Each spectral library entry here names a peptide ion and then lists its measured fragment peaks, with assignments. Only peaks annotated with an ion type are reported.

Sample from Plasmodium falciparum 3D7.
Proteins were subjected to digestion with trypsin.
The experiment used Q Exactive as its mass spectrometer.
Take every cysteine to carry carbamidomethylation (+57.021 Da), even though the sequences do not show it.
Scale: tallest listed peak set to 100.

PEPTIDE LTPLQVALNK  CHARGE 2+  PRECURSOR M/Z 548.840
882.541[100%] (y8)
865.508[2%] (y8-NH3)
785.487[17%] (y7)
672.402[30%] (y6)
655.379[14%] (y6-NH3)
622.390[4%] (int. PLQVAL)
544.345[16%] (y5)
492.296[1%] (y9 2+)
445.278[15%] (y4)
438.269[5%] (int. PLQV)
433.258[4%] (y8-NH3 2+)
374.239[6%] (y3)
339.203[20%] (int. PLQ)
294.181[1%] (b3-H2O)
261.155[7%] (y2)
244.129[2%] (y2-NH3)
228.134[3%] (int. QV)
215.139[11%] (b2)
211.144[12%] (int. PL)
200.139[3%] (int. QV-CO)
187.144[18%] (a2)
183.149[23%] (int. PL-CO)
147.113[5%] (y1)
130.087[1%] (y1-NH3)
129.102[8%] (y1-H2O)
Est. probability: 99%

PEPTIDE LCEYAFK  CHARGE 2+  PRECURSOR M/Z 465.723
817.360[100%] (y6)
657.326[81%] (y5)
639.316[12%] (y5-H2O)
528.283[20%] (y4)
453.144[31%] (int. CEY)
365.217[31%] (y3)
294.182[44%] (y2)
274.121[18%] (b2)
147.113[82%] (y1)
136.076[65%] (immonium Y)
133.043[5%] (immonium C(cam))
130.087[41%] (y1-NH3)
129.102[98%] (y1-H2O)
Est. probability: 99%

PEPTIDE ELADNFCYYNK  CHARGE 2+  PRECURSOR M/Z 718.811
747.315[54%] (y5)
587.286[43%] (y4)
424.219[57%] (y3)
261.156[41%] (y2)
243.136[18%] (b2)
215.140[100%] (a2)
147.114[35%] (y1)
136.076[21%] (immonium Y)
129.103[38%] (y1-H2O)
120.079[41%] (immonium F)
Est. probability: 99%